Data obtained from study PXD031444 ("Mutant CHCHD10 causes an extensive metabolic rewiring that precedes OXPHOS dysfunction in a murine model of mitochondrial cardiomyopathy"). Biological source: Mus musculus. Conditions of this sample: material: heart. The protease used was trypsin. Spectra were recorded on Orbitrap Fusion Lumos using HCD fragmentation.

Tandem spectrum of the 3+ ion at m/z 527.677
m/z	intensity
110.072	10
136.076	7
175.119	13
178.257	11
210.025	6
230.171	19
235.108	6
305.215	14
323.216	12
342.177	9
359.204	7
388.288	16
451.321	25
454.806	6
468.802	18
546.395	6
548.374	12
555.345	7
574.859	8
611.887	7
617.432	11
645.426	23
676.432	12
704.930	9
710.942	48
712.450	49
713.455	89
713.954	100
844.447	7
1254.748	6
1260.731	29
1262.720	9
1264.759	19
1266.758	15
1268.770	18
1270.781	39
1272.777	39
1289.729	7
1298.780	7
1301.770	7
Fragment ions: 451.321 is y1+ +K[TMTpro]; 548.374 is y2+ +P; 645.426 is y3+ +P; 323.216 is y3++; 574.859 is y7++; 546.395 is b2+ +K[TMTpro]L; 617.432 is b3+ +A; 468.802 is b5++ +YR; 136.076 is imm Y; 305.215 is cleaved tag
Top candidate: K[TMTpro]LAYRPPK[TMTpro]
Certainty: more likely than not, 65%
Alternatives: [TMTpro]-KLAYRPPK[TMTpro], less likely, 25%
Protein: Cytochrome c1, heme protein, mitochondrial (Cyc1, Q9D0M3)
Residues: 318-325
Organism: Mus musculus
Observed mass: 1580.009 Da